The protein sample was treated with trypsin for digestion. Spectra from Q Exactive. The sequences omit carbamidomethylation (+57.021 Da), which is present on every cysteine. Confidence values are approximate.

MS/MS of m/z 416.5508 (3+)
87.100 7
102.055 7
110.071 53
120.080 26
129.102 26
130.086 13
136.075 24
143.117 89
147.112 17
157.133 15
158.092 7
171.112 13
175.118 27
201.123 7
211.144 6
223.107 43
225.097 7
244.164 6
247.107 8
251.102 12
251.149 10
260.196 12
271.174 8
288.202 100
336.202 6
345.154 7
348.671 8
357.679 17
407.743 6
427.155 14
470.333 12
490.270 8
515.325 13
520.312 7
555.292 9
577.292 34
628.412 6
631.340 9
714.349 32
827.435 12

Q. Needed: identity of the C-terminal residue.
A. Arginine (R).

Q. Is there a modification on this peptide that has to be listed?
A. No, none.

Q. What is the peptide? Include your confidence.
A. GLSYLHSSDIR, almost certain, 99%

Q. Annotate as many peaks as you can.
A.
H immonium 110.071
Y immonium 136.075
a2 143.117
y1-NH3 158.092
b2 171.112
y1 175.118
int. LS 201.123
int. SY-CO 223.107
int. HS 225.097
int. SY 251.102
int. LH 251.149
y2-NH3 271.174
y2 288.202
y6-H2O^2 348.671
y6^2 357.679
int. HSSD 427.155
y5 577.292
y6 714.349
y7 827.435